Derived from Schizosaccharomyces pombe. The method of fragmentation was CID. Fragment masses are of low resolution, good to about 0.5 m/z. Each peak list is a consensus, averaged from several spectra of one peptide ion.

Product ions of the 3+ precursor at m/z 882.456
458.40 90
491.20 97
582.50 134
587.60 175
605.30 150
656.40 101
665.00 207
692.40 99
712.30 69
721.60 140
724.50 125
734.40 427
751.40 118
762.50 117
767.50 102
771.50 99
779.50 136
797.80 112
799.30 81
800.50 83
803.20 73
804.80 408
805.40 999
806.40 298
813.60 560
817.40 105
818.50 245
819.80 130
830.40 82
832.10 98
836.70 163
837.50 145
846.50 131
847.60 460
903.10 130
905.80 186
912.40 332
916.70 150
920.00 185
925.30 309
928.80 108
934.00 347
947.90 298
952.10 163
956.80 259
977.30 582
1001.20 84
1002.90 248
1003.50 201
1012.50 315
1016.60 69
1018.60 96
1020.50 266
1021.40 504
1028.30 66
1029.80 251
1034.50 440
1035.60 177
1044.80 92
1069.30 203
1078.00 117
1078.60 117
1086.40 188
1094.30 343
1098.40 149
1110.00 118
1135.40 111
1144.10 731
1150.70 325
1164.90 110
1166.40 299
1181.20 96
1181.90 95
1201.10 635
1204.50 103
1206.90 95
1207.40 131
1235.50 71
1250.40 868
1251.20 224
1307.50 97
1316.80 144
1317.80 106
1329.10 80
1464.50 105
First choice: TILYNSSGPSPSLFM(+15.99)GTAAFEVIVK, probability 99%
Calculated monoisotopic mass: 2644.3458 Da
Explained intensity: 41%
Protein: Vacuolar protein sorting-associated protein 1 (vps1, Q9URZ5)
Position in protein: 404-428
Annotation:
mz,ion
458.40,y4
734.40,y6 +FE
805.40,y7 +A
1034.50,y10 +GTA
665.00,y12^2 +FM(+15.99)
721.60,y13^2 +L
813.60,y15^2 +PS
934.00,y18^2 +GPS
1078.00,y21^2 +NSS
491.20,b4
605.30,b5 +N
692.40,b6 +S
1020.50,b10
1204.50,b12 +PS
1094.30,b21^2
1144.10,b22^2 +V
1250.40,b24^2 +IV
1016.60,y10-H2O
712.30,y13-H2O^2
977.30,y19^2 or y9
1021.40,y20^2 or b20-H2O^2
1035.60,y10 M+1